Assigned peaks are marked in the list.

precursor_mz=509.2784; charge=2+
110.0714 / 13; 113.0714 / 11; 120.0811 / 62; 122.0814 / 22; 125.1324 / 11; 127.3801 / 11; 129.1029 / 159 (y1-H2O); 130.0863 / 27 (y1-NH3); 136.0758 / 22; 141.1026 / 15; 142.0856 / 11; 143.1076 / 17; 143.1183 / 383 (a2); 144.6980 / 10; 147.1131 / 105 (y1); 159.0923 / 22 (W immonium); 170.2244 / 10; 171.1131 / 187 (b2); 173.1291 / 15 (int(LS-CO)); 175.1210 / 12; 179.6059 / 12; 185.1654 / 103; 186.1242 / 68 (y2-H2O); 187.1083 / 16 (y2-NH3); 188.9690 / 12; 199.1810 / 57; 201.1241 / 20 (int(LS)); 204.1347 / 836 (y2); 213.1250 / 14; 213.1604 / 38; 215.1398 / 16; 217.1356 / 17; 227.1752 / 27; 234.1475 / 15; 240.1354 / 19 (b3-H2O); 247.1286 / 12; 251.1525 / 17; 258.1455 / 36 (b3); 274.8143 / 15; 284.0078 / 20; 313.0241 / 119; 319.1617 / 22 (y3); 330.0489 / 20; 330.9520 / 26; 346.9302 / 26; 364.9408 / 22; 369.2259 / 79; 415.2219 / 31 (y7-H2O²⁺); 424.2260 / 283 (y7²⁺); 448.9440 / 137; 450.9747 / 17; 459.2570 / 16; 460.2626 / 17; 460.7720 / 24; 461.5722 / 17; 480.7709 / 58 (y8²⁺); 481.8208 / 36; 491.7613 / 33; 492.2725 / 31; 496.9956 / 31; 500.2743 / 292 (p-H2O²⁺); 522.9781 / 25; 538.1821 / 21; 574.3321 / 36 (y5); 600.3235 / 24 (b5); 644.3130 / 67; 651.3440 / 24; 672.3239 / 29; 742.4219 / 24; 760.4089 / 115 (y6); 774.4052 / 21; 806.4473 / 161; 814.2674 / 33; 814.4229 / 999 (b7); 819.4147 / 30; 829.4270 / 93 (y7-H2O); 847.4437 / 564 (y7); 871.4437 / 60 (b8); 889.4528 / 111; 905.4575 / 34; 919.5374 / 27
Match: GLSWRVDGK (firm)
Molecular formula: C45H72N14O13 | Error: +1.9 ppm | Backbone bonds with an ion: 8 of 8 | From protein: COMM domain-containing protein 1 (COMMD1, Q8N668) | Location: 121-129 | Measured neutral mass: 1016.542 Da

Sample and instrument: In terms of species, the sample is from Homo sapiens. Enzyme: trypsin. How were the ions fragmented? By HCD.